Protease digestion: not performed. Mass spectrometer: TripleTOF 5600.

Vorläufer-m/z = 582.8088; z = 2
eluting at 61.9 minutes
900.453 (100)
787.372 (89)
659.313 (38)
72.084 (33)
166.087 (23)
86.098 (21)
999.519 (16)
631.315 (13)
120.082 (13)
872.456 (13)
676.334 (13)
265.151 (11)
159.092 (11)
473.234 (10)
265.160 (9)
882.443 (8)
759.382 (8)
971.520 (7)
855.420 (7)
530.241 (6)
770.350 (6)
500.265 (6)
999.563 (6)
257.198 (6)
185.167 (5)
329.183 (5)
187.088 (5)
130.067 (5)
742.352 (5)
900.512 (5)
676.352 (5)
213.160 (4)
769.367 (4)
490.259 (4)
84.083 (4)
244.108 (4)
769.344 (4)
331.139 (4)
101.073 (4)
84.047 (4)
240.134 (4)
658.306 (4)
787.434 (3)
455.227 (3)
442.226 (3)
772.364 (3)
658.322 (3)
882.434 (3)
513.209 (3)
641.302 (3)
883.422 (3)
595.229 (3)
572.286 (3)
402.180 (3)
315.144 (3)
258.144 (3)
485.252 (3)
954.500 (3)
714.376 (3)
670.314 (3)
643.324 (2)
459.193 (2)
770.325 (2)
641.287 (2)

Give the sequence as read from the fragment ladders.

Precursor m/z = 582.8088, charge = 2+, neutral mass = 1163.603 Da.

b series from the N-terminal end, starting value H+ (1.007):
b2 258.144: +257.137 = a mass that would fit E + K, or R + T
b3 329.183: +71.039 = A
b5 473.234: +144.051 = a mass that would fit G + S
b6 659.313: +186.079 = W
b7 787.372: +128.059 = Q
b8 900.453: +113.081 = L/I
b9 999.519: +99.066 = V
Delta mass, final b ion to full peptide (MH+ minus water): 147.08 = F

The steps fix (257.137 Da)A(144.051 Da)WQLVF, where a mass stands for residues that they leave open. L is written for L/I.

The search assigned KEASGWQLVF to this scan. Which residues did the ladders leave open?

257.137: KE, 257.138 by calculation
144.051: SG, 144.053 by calculation
Total: 1163.598 Da calculated, 1163.603 Da from the precursor.

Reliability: 0.99
Fragment assignments:
- immonium E-H2O, 84.05
- immonium K-NH3, 84.08
- immonium L/I, 86.10
- immonium Q, 101.07
- immonium F, 120.08
- immonium W, 159.09
- y1, 166.09
- int(LV-CO), 185.17
- int(LV), 213.16
- b2-H2O, 240.13
- int(GW), 244.11
- b2, 258.14
- y2, 265.15
- int(WQ), 315.14
- b3, 329.18
- int(SGW), 331.14
- int(ASGW), 402.18
- b5-H2O, 455.23
- int(SGWQ), 459.19
- b5, 473.23
- int(GWQL), 485.25
- b9^2, 500.27
- a6, 631.32
- b6-H2O, 641.30
- b6, 659.31
- a7, 759.38
- b7-H2O, 769.37
- b7-NH3, 770.35
- b7, 787.37
- a8, 872.46
- b8-H2O, 882.44
- b8-NH3, 883.42
- b8, 900.45
- a9, 971.52
- b9, 999.52